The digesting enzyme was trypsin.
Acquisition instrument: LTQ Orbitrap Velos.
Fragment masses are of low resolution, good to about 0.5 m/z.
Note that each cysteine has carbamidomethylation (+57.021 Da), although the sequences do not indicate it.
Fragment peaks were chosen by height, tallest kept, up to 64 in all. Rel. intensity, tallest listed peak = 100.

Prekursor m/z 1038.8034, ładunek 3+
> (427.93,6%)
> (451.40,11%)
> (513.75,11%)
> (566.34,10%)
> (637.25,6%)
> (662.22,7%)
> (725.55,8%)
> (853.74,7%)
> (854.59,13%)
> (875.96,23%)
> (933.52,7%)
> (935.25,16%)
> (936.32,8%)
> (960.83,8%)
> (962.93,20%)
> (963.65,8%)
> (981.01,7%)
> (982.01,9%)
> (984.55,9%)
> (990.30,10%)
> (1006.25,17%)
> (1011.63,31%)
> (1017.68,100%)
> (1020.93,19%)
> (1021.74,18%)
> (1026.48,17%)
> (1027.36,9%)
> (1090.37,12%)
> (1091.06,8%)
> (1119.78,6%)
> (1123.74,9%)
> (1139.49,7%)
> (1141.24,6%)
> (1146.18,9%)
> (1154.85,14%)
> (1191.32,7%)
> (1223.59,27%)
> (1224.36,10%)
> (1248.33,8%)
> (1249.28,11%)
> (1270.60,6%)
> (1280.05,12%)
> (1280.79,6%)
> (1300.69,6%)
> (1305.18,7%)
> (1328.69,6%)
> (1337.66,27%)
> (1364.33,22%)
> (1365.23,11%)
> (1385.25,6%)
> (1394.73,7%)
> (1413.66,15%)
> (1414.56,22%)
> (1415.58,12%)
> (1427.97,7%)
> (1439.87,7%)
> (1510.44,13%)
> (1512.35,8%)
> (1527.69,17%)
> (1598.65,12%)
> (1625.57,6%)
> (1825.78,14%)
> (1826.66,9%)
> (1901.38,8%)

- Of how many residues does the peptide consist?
  Number of residues: 28.

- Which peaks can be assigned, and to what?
  725.55 [y6], 854.59 [y7], 427.93 [y7^2], 513.75 [y9^2], 1141.24 [y10], 1270.60 [y11], 875.96 [y15^2], 933.52 [y16^2], 1090.37 [y20^2], 1154.85 [y21^2], 1223.59 [y22^2], 1280.05 [y23^2], 853.74 [y23^3], 1337.66 [y24^2], 962.93 [y26^3], 935.25 [b8], 1006.25 [b9], 1249.28 [b12], 1427.97 [b26^2], 990.30 [b27^3], 1017.68 [y18-H2O^2 or y18-NH3^2], 1026.48 [y9 or y18^2], 1146.18 [y21-H2O^2 or y21-NH3^2], 1364.33 [b13 or b25^2], 936.32 [b8 13C]

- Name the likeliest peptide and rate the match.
  [+42.0106]-ADVLDLHEAGGEDFAM[+15.9949]DEDGDESIHKLK
Reliability: very strong, 99%

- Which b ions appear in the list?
  b8, b9, b12, b26 and b27.

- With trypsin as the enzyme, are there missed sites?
  1 left uncut: after K26.